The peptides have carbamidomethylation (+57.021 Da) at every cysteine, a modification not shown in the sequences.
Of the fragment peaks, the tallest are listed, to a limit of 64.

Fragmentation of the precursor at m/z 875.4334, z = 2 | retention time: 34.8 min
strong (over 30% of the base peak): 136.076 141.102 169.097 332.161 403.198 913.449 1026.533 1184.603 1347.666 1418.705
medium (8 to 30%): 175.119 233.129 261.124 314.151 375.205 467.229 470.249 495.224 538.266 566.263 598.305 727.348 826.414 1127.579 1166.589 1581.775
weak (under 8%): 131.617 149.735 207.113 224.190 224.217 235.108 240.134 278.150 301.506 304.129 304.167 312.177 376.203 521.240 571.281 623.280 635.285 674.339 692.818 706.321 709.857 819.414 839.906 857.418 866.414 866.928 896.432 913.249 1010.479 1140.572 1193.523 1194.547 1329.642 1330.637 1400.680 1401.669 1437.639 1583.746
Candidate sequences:
1. APYAYGTLSVEQGTHR (near certain, 99%)
Elemental formula: C77H116N22O25
Theoretical neutral mass: 1748.8482 Da
Explained intensity: 88%
Backbone bonds with an ion: 14 of 15
Measured neutral mass: 1748.852 Da
Assigned peaks: [(175.119, "y1"), (312.177, "y2"), (470.249, "y4"), (598.305, "y5"), (727.348, "y6"), (826.414, "y7"), (913.449, "y8"), (1026.533, "y9"), (1127.579, "y10"), (1184.603, "y11"), (1347.666, "y12"), (674.339, "y12^2"), (1418.705, "y13"), (709.857, "y13^2"), (1581.775, "y14"), (839.906, "y15^2"), (169.097, "b2"), (332.161, "b3"), (403.198, "b4"), (566.263, "b5"), (623.280, "b6"), (1166.589, "y11-H2O"), (1330.637, "y12-NH3"), (1400.680, "y13-H2O"), (1401.669, "y13-NH3"), (314.151, "b3-H2O"), (706.321, "b7-H2O"), (141.102, "a2"), (304.167, "a3"), (375.205, "a4"), (538.266, "a5"), (207.113, "internal-YA-CO"), (233.129, "internal-PY-CO"), (235.108, "internal-YA"), (261.124, "internal-PY"), (495.224, "internal-PYAY"), (136.076, "immonium Y")]

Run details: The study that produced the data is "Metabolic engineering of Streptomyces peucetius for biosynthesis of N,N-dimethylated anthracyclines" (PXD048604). The sample analysed here came from Streptomyces peucetius subsp. caesius. Protease used: trypsin. The measurements used Q Exactive HF as the mass spectrometer and HCD for fragmentation.